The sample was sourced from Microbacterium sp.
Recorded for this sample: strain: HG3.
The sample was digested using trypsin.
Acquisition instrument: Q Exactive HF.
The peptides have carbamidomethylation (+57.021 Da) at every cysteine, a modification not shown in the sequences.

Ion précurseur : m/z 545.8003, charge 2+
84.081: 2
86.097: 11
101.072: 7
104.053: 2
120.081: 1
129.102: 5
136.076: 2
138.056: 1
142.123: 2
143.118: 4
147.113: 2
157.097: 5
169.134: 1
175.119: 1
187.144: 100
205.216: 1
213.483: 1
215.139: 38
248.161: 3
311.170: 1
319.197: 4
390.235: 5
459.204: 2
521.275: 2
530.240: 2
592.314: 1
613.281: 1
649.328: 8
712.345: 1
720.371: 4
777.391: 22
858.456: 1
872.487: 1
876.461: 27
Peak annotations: 147.113: y1+ +K, 248.161: y2+ +T, 319.197: y3+ +A, 390.235: y4+ +A, 521.275: y5+ +M, 592.314: y6+ +A, 649.328: y7+ +G, 720.371: y8+ +A, 777.391: y9+ +G, 876.461: y10+ +V, 215.139: b2+ +TI, 129.102: y1-H2O+, 858.456: y10-H2O+, 187.144: a2+, 157.097: internal-VG, 84.081: Imm-K-NH3, 86.097: Imm-L/I, 104.053: Imm-M
Peptide matches:
#1 TIVGAGAMAATK, probability 0.99
Molecular formula: C46H83N13O15S
Mass error: +0.7 ppm
Explained intensity: 89%
Cleavages seen: 10 of 11
Precursor neutral mass: 1089.586 Da